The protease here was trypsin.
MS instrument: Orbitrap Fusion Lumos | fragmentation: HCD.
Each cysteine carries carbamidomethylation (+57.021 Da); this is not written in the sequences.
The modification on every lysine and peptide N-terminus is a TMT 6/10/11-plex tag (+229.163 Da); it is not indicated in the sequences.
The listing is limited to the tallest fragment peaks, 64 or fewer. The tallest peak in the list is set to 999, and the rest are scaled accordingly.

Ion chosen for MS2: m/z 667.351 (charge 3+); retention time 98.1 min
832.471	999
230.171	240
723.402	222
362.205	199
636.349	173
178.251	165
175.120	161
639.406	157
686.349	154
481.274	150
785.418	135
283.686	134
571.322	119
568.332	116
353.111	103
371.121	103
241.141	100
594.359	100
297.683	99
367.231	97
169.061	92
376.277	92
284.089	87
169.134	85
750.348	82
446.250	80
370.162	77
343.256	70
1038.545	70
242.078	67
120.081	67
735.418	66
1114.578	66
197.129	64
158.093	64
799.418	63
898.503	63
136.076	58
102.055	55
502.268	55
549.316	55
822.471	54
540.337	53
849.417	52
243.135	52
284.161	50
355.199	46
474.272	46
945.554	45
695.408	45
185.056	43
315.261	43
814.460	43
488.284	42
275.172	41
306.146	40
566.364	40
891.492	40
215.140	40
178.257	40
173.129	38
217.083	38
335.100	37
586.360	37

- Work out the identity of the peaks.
  175.120 y1, 488.284 y4, 750.348 y6, 849.417 y7, 367.231 b1, 481.274 b2, 241.141 b2^2, 594.359 b3, 297.683 b3^2, 723.402 b4, 362.205 b4^2, 822.471 b5, 1038.545 b7, 158.093 y1-NH3, 571.322 y5-CH4SO, 686.349 y6-CH4SO, 785.418 y7-CH4SO, 898.503 y8-CH4SO, 1114.578 y10-CH4SO, 891.492 b6-H2O, 446.250 b6-H2O^2, 566.364 a3, 695.408 a4, 102.055 E immonium, 230.171 cleaved tag

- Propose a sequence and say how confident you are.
  HNLEVSELVDM(+15.99)ALER
Confidence in the match: 0.99
Not ruled out: n/a